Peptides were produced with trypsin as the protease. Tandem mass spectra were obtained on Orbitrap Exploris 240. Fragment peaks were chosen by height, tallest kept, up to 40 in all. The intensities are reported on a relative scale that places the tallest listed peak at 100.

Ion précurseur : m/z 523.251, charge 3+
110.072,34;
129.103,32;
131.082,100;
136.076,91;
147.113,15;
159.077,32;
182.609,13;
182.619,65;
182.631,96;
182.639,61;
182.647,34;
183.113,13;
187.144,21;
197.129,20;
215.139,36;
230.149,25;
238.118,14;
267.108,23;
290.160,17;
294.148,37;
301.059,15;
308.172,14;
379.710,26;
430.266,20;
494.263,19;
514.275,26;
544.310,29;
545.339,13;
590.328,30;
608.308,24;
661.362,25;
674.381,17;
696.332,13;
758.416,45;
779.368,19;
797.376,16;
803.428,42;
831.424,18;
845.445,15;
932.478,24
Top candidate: SAGLHETTYNSIM[Oxidation]K (50%); SAGIHETTYNSIM[Oxidation]K (50%)
The I/L forms fit the peaks equally well.
Precursor neutral mass: 1566.731 Da
What each peak is for the first candidate: y1 (147.113); y2 (294.148); y4 (494.263); y5 (608.308); b2 (159.077); b7 (696.332); b8 (797.376); y1-H2O (129.103); y2-CH4SO (230.149); y4-CH4SO (430.266); y5-CH4SO (544.310); b8-H2O (779.368); a2 (131.082); int. GLH (308.172); H immonium (110.072); Y immonium (136.076)